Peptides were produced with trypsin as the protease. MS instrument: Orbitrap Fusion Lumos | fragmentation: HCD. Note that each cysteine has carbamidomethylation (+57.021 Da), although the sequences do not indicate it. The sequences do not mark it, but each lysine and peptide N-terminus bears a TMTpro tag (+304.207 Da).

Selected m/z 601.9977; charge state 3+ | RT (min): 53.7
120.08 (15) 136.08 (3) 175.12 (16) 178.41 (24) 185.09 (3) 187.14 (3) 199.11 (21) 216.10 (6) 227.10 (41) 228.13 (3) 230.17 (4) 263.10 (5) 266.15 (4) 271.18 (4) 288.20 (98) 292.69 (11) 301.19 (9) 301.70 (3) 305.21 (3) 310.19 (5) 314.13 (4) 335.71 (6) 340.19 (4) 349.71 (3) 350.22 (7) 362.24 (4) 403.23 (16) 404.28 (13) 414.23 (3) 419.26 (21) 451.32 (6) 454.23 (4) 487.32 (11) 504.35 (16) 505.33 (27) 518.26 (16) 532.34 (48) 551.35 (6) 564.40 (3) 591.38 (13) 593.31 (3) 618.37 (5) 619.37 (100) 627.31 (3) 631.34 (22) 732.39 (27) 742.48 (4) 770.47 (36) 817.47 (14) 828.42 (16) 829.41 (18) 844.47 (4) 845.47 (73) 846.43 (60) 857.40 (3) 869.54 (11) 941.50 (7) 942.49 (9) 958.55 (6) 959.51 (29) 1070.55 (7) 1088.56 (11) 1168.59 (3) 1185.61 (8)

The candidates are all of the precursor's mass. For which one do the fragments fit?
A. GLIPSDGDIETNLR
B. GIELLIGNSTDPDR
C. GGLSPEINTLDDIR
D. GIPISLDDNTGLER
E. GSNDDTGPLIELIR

Answer: C

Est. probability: 0.99
Annotation:
y1: 175.12
y2: 288.20
y3: 403.23
y4: 518.26
y5: 631.34
y6: 732.39
y7: 846.43
y8: 959.51
y9: 1088.56
y10: 1185.61
y10^2: 593.31
b1: 362.24
b2: 419.26
b3: 532.34
b4: 619.37
b6: 845.47
b7: 958.55
y2-NH3: 271.18
y7-H2O: 828.42
y7-NH3: 829.41
y8-H2O: 941.50
y8-NH3: 942.49
y9-H2O: 1070.55
y10-NH3: 1168.59
a3: 504.35
a4: 591.38
a6: 817.47
int SP: 185.09
int PE-CO: 199.11
int NT: 216.10
int PE: 227.10
int IN: 228.13
int SPE: 314.13
int PEI: 340.19
int PEIN: 454.23
whole tag: 305.21